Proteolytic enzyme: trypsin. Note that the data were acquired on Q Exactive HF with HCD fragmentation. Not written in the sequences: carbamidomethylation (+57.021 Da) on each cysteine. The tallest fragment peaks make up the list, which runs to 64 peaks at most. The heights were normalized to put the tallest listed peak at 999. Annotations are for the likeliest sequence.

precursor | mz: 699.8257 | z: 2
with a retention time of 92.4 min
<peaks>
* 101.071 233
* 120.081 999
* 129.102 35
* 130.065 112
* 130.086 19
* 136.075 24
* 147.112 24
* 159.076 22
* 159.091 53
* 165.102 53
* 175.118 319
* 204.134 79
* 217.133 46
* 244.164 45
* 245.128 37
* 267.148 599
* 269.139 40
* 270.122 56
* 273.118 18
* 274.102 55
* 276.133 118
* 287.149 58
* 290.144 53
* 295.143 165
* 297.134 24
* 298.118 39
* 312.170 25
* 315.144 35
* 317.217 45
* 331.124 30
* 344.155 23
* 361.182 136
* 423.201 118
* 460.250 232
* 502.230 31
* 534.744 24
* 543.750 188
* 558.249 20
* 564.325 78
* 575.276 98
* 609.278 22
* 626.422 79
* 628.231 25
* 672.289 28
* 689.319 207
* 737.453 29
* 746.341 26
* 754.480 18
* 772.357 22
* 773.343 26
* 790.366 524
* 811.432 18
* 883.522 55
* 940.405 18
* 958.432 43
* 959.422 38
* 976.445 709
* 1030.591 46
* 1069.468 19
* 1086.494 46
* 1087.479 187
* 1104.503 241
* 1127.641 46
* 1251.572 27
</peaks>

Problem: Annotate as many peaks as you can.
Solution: 175.118 = y1 +R; 290.144 = y2 +D; 361.182 = y3 +A; 460.250 = y4 +V; 575.276 = y5 +D; 689.319 = y6 +N; 790.366 = y7 +T; 976.445 = y8 +W; 1104.503 = y9 +Q; 1251.572 = y10 +F; 295.143 = b2 +FF; 423.201 = b3 +Q; 609.278 = b4 +W; 273.118 = y2-NH3; 344.155 = y3-NH3; 558.249 = y5-NH3; 672.289 = y6-NH3; 772.357 = y7-H2O; 773.343 = y7-NH3; 958.432 = y8-H2O; 959.422 = y8-NH3; 1086.494 = y9-H2O; 1087.479 = y9-NH3; 543.750 = y9-H2O++; 267.148 = a2; 276.133 = int(FQ); 287.149 = int(QW-CO); 315.144 = int(QW); 331.124 = int(TND); 101.071 = imm. Q; 120.081 = imm. F; 159.091 = imm. W

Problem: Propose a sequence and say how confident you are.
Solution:
#1 FFQWTNDVADR - very strong, 99%

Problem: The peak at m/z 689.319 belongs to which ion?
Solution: The peak at m/z 689.319 is the ion y6, which here means the last 6 residues (NDVADR), charge 1+.

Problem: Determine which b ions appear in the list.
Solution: b2, b3 and b4.